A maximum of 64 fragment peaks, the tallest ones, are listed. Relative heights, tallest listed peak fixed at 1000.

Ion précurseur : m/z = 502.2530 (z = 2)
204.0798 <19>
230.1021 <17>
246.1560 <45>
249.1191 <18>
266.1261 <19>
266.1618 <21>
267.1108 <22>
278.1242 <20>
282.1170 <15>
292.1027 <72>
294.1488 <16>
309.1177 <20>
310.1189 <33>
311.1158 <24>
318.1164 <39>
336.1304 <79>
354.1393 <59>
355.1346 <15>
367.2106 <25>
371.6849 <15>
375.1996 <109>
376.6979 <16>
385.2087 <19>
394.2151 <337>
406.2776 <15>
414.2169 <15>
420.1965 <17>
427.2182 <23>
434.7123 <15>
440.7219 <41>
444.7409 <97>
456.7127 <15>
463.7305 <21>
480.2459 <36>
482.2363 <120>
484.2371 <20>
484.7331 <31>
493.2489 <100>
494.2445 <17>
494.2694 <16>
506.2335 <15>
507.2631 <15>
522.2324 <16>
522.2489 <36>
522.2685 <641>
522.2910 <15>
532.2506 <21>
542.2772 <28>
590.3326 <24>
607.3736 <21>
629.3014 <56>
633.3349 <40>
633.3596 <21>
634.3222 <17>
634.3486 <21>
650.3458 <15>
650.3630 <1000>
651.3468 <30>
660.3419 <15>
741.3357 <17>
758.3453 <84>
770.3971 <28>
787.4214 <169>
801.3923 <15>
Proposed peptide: DTHKFEAR
Confidence in the match: 0.99
Molecular formula: C43H66N14O14 | Calculated monoisotopic mass: 1002.4883 Da | Precursor error: +3.1 ppm | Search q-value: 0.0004 | Precursor neutral mass: 1002.491 Da | Residues whose order the peaks leave open: A7-R8
Peak annotations:
- y2, 246.1560
- HK internal, 266.1618
- b3-H2O, 336.1304
- b3, 354.1393
- THK internal, 367.2106
- y3, 375.1996
- y6-H2O++, 385.2087
- y6++, 394.2151
- y7++, 444.7409
- b4, 482.2363
- precursor-H2O++, 493.2489
- y4, 522.2685
- b5, 629.3014
- y5-NH3, 633.3349
- y5, 650.3630
- b6, 758.3453
- y6-NH3, 770.3971
- y6, 787.4214

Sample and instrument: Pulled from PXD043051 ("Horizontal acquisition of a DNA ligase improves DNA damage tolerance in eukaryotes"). The biological material was derived from Adineta vaga. Proteolysis was carried out with trypsin. Acquisition was done on timsTOF Pro.